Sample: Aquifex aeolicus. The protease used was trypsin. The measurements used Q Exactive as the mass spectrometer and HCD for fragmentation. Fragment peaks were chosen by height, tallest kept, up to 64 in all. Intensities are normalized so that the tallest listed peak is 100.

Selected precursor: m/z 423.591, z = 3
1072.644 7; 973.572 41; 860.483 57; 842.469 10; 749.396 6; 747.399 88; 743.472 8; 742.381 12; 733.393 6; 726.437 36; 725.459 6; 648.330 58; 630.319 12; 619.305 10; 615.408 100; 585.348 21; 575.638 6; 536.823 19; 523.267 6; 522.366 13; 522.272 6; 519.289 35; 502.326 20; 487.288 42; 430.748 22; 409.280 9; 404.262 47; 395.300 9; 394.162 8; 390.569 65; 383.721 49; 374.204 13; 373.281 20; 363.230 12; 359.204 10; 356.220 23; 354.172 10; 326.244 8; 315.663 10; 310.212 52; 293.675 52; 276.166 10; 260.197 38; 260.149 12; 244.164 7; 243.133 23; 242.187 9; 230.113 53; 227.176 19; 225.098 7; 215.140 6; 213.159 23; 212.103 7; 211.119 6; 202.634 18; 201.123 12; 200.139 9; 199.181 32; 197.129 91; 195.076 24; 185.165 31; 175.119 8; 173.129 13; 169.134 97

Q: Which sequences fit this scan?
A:
1. VPVIIVEDTRK (99%)

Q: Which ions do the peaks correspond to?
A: 169.134 is a2 | 185.165 is internal-VI-28 | 197.129 is b2 | 199.181 is internal-II-28 | 202.634 is y3^2+ | 213.159 is internal-VI | 227.176 is internal-II | 260.149 is y4^2+ | 310.212 is internal-PVI | 315.663 is y5-18^2+ | 326.244 is internal-VII | 374.204 is y6^2+ | 390.569 is y10^3+ | 404.262 is y3 | 409.280 is b4 | 430.748 is y7^2+ | 487.288 is y8^2+ | 519.289 is y4 | 522.366 is b5 | 536.823 is y9^2+ | 585.348 is y10^2+ | 630.319 is y5-18 | 648.330 is y5 | 747.399 is y6 | 842.469 is y7-18 | 860.483 is y7 | 973.572 is y8 | 1072.644 is y9
Likely also present: TQLEILK (2+), giving 230.113 is b2 | 260.197 is y2 | 373.281 is y3 | 502.326 is y4 | 615.408 is y5 | 743.472 is y6